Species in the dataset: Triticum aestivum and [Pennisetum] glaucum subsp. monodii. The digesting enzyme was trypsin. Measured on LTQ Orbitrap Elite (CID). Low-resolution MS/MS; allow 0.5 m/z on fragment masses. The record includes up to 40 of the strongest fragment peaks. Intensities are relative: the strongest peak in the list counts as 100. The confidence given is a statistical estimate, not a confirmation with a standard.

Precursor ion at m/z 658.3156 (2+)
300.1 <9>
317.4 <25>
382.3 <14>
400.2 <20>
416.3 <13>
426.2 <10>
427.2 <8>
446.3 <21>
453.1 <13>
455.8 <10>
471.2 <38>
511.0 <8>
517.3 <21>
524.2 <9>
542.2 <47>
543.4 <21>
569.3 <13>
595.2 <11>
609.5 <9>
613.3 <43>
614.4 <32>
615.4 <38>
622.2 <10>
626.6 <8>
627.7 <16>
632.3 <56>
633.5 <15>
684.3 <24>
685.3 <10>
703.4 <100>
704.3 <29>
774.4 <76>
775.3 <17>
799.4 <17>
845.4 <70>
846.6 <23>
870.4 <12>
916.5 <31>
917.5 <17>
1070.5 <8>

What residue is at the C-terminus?
Arginine, i.e. R.

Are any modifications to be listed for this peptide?
Nope.

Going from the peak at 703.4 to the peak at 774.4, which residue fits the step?
A gap of 71.0 fits alanine (A), residue mass 71.0.

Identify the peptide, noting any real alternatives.
#1 AAADAAAAADAEAAR, 99%

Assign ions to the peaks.
446.3 y4; 517.3 y5; 632.3 y6; 703.4 y7; 774.4 y8; 845.4 y9; 916.5 y10; 400.2 b5; 471.2 b6; 542.2 b7; 613.3 b8; 684.3 b9; 799.4 b10; 870.4 b11; 1070.5 b13; 300.1 y3-NH3; 453.1 b6-H2O; 524.2 b7-H2O; 595.2 b8-H2O; 543.4 b7 isotope; 633.5 y6 isotope; 704.3 y7 isotope; 775.3 y8 isotope; 846.6 y9 isotope; 917.5 y10 isotope

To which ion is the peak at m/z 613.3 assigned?
The ion observed at m/z 613.3 is b8. It represents the first 8 residues (AAADAAAA), charge 1+.